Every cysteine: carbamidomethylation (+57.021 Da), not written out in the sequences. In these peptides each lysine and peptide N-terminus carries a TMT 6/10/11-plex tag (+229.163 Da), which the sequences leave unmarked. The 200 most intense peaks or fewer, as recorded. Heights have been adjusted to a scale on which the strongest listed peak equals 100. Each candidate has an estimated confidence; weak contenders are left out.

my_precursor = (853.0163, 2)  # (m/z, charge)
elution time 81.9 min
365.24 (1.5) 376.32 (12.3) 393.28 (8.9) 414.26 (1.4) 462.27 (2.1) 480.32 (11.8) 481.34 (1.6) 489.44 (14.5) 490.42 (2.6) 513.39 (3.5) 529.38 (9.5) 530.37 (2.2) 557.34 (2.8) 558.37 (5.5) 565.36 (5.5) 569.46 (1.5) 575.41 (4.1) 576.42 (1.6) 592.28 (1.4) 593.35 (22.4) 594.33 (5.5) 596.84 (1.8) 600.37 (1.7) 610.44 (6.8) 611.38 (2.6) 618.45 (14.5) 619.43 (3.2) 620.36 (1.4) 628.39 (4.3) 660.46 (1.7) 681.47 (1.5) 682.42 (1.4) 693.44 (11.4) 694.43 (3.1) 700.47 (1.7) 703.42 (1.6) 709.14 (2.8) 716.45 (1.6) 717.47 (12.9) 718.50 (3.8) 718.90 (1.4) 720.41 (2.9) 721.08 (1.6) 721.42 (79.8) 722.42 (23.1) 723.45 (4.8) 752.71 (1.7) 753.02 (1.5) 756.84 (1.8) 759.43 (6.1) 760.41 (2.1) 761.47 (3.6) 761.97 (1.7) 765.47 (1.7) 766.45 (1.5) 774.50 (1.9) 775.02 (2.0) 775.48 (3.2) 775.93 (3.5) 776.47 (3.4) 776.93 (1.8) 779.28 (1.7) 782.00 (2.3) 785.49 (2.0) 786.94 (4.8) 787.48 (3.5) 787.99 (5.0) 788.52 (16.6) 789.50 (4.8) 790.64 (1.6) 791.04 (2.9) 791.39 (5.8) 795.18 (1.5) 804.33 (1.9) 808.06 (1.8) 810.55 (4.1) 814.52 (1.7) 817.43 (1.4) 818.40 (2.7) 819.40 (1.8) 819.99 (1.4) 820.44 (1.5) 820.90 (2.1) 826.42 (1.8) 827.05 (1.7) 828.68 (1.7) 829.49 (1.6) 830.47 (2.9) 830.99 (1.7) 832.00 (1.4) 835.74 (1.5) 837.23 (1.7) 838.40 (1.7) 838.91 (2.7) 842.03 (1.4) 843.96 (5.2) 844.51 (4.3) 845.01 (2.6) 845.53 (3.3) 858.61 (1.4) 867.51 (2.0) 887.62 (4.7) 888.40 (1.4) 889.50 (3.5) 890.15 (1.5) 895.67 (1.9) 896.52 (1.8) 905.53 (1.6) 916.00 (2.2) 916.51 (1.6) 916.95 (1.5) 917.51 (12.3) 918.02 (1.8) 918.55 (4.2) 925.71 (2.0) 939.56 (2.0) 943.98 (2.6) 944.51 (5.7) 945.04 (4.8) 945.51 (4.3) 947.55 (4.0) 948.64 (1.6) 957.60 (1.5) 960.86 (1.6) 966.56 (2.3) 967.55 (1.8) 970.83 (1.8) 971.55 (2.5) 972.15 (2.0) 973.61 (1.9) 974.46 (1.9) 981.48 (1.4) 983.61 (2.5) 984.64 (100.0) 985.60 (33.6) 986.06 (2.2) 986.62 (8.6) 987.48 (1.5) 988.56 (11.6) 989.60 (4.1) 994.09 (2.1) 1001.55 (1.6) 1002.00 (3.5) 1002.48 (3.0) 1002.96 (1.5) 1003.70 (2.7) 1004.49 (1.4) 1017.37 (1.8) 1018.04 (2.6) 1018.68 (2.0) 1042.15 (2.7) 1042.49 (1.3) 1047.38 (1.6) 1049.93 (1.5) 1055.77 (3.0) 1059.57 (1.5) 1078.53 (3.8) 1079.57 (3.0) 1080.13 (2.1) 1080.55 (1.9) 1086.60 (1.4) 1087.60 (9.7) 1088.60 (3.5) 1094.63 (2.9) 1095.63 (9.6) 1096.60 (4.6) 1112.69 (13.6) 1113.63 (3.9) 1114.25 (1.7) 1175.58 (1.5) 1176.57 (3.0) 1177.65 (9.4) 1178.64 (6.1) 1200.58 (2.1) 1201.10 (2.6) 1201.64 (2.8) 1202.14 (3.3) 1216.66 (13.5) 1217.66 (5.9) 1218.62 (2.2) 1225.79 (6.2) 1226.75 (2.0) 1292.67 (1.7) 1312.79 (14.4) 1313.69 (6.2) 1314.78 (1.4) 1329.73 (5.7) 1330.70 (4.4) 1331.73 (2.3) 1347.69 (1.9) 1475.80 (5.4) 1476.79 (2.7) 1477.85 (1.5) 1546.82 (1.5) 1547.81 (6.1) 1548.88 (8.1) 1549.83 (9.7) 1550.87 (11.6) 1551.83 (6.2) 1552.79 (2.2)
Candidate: YSLQPVAVELK [firm]
Modifications: only the fixed ones
Theoretical neutral mass: 1704.0228 Da
Backbone bonds with an ion: 10 of 10
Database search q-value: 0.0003
Measured neutral mass: 1704.018 Da
Stretches of unproven order: none
Interpreted peaks: y1 376.32, b1 393.28, b2-H2O 462.27, b2 480.32, b2 13C 481.34, y2 489.44, y2 13C 490.42, a3 565.36, b3-H2O 575.41, b3-H2O 13C 576.42, b3 593.35, b3 13C 594.33, y3 618.45, y3 13C 619.43, a4 693.44, y4 717.47, y4 13C 718.50, b4 721.42, b4 13C 722.42, y5 788.52, y5 13C 789.50, b5 818.40, b5 13C 819.40, y6 887.62, b6 917.51, b7-NH3 971.55, y7 984.64, y7 13C 985.60, b7 988.56, b7 13C 989.60, b8 1087.60, b8 13C 1088.60, y8-NH3 1095.63, y8-NH3 13C 1096.60, y8 1112.69, y8 13C 1113.63, b9 1216.66, b9 13C 1217.66, y9 1225.79, y9 13C 1226.75, y10 1312.79, y10 13C 1313.69, b10 1329.73, b10 13C 1330.70

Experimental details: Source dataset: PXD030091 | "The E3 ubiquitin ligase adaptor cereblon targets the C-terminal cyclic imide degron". Organisms in this study: Homo sapiens and Bos taurus. The study maps C-terminal cyclic imide post-translational modifications in proteins and tests whether the E3 ligase adaptor cereblon recognises them as degrons. Proteomes of tissues (red blood cells, bovine lens) and human cell lines were profiled by TMT-labelled quantitative proteomics to see how cereblon regulates these modifications globally. Sample conditions: material: eye lens; extract: tryptic peptides, high-pH reversed-phase fraction; fraction: 4. Proteins were proteolysed with trypsin. How were the spectra acquired? On Orbitrap Fusion Lumos, using CID. Expect fragment mass errors of up to 0.5 m/z.